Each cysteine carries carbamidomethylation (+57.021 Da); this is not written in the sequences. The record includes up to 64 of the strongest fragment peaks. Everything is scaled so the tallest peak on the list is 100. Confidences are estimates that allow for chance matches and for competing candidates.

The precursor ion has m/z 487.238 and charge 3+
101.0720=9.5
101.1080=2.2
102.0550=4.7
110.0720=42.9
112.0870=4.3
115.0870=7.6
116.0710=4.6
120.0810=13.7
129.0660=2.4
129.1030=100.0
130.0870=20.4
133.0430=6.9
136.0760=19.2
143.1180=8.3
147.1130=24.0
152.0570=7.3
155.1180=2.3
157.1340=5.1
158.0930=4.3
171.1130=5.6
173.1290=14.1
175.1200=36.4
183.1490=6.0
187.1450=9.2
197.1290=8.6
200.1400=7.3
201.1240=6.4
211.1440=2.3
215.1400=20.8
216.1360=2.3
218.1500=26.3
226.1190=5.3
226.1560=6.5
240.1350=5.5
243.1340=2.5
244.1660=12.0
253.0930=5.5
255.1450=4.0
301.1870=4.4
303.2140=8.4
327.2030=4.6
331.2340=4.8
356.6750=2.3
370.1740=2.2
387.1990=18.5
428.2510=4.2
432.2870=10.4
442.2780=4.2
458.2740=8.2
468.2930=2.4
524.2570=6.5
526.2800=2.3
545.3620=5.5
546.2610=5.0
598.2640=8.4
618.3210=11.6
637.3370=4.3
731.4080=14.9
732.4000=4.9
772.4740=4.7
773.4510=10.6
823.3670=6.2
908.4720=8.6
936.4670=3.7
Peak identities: 110.0720 imm(H), 175.1200 y1, 136.0760 imm(Y), 387.1990 y3, 101.0720 imm(Q), 598.2640 b4, 524.2570 y4, 823.3670 b6, 158.0930 y1-NH3, 637.3370 y5, 112.0870 imm(R-NH3), 936.4670 b7, 370.1740 y3-NH3
Peptide call: YYRDPQLHPDR (0.95)
Chemical formula: C65H94N20O19
Theoretical neutral mass: 1458.7004 Da
Explained intensity: 26%
Bond coverage: 5 of 10
Species: Neurospora crassa
Neutral mass: 1458.692 Da
Order not shown by the fragments: Y1-D4, P5-Q6, P9-D10

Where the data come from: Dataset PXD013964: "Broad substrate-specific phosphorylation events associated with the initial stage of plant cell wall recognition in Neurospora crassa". Material from Neurospora crassa was analysed. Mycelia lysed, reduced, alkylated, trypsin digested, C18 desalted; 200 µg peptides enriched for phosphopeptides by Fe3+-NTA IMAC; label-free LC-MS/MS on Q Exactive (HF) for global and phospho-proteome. Peptides were produced with trypsin as the protease.